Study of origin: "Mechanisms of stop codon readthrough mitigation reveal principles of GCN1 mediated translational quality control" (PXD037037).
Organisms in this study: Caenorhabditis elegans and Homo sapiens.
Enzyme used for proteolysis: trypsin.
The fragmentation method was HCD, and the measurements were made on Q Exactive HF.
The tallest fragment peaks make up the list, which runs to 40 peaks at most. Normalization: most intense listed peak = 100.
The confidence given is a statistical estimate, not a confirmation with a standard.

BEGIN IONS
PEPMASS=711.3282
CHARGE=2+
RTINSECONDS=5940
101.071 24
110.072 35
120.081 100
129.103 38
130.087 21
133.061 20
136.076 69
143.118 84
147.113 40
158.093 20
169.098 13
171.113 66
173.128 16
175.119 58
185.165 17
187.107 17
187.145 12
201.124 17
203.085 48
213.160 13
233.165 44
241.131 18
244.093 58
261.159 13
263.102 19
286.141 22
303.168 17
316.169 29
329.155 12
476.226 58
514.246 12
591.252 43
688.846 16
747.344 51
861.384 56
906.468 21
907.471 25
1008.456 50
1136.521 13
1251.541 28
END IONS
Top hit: AVDQFNGVDFN[Ammonia-loss]GR
Reliability: 70%
Other contenders: none of these (30%)
Ion assignments: y1 175.119 | y3 329.155 | y4 476.226 | y5 591.252 | y7 747.344 | y8 861.384 | y9 1008.456 | y10 1136.521 | y11 1251.541 | b2 171.113 | b3 286.141 | y1-NH3 158.093 | a2 143.118 | int DQ 244.093 | int DF 263.102 | imm. Q 101.071 | imm. F 120.081